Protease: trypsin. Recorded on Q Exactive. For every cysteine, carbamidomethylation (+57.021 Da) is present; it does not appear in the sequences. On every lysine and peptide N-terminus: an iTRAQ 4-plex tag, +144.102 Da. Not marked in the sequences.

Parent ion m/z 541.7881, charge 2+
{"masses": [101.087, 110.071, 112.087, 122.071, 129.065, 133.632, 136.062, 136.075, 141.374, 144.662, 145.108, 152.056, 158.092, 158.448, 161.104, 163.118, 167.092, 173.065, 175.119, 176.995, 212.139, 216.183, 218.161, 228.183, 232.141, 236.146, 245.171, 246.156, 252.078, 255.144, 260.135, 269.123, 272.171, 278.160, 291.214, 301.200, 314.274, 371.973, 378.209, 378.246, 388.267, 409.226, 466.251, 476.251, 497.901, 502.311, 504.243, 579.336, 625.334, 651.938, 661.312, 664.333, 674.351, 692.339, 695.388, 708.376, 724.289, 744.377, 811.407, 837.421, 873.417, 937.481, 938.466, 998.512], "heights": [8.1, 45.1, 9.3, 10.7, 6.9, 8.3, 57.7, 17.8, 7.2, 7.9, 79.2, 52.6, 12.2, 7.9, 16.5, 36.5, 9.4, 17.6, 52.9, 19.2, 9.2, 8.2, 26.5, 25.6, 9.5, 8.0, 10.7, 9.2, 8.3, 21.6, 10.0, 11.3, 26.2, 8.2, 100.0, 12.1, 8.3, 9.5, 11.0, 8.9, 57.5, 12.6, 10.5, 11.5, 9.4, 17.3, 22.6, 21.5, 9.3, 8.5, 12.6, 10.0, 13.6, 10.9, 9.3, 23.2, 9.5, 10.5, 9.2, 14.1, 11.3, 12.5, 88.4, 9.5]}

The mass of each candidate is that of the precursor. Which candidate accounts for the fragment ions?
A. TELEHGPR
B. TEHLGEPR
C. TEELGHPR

TEELGHPR, listed as C.

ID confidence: 0.99
Fragment matches:
imm. H: 110.071
imm. R-NH3: 112.087
whole tag: 145.108
y1-NH3: 158.092
y1: 175.119
a1: 218.161
b1: 246.156
y2-NH3: 255.144
y2: 272.171
y3: 409.226
y4: 466.251
a3: 476.251
b3: 504.243
y5: 579.336
b5: 674.351
y6: 708.376
b6: 811.407
y7: 837.421